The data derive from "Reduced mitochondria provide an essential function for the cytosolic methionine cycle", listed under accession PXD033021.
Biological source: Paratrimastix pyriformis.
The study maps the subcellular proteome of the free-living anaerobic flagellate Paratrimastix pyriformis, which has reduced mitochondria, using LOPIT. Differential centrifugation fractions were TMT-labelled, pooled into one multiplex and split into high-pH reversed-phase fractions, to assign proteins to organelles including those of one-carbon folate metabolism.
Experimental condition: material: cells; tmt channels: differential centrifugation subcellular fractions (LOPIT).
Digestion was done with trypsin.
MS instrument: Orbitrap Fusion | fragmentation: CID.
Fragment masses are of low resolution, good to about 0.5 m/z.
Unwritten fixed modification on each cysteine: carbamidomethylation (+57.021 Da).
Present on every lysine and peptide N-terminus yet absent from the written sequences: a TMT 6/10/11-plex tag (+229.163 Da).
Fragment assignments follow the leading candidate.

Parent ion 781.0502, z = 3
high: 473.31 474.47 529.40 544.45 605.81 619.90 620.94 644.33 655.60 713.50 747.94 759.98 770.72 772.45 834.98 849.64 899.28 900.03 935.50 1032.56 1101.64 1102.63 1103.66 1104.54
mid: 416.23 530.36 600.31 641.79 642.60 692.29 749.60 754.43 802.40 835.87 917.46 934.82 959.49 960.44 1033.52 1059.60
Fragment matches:
529.40 y8(2+)
641.79 y11(2+)
692.29 y12(2+)
749.60 y13(2+)
1059.60 b7
First choice: CPDIENTPAGPPQYHM[Oxidation]LR - probable, 90%
Formula: C98[13C]4H158N27[15N]O31S2
Calculated monoisotopic mass: 2340.1194 Da
Precursor error: +4.0 ppm
Backbone bonds with an ion: 4 of 17
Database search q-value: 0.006
Organism: Paratrimastix pyriformis
Precursor neutral mass: 2340.129 Da
Residues whose order the peaks leave open: C1-E5, P8-G10, P11-R18